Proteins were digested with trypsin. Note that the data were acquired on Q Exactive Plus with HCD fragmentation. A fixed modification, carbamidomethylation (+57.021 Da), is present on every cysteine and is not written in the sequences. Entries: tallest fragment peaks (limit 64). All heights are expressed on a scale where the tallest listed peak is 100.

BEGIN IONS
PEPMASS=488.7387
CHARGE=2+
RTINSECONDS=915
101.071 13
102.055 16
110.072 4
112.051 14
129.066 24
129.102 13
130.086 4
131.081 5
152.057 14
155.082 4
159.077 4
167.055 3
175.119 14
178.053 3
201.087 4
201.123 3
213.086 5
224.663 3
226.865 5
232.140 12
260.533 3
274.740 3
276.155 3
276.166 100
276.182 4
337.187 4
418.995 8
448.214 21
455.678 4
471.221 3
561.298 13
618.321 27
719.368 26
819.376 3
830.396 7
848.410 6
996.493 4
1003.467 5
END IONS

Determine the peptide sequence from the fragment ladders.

Neutral precursor mass: 975.463 Da, from m/z 488.7387 at charge 2+.

The y-ion series, read from the C-terminus, with a start of 19.018 (water plus a proton):
y1 175.119: +156.101 = R
y2 232.140: +57.021 = G
y4 448.214: +216.074 = maybe D + T, or E + S; order not shown
y5 561.298: +113.084 = L/I
y6 618.321: +57.023 = G
y7 719.368: +101.047 = T
y8 848.410: +129.042 = E
From the final y ion to the full peptide (MH+): 128.06 = maybe Q, or A + G; order not shown

Combined: <gap 128.06>ETGL<gap 216.074>GR. These steps give only the mass of each gap. Any L could be I.

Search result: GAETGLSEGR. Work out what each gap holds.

- GA: calculated 128.059, observed 128.06
- SE: calculated 216.075, observed 216.074
The peptide's calculated mass is 975.462 Da.

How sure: 0.99
Fragment matches: 618.321 -> y6 | 719.368 -> y7 | 129.066 -> b2 | 448.214 -> y4 | 102.055 -> imm(E) | 175.119 -> y1 | 561.298 -> y5 | 101.071 -> a2 | 232.140 -> y2 | 830.396 -> y8-18 | 848.410 -> y8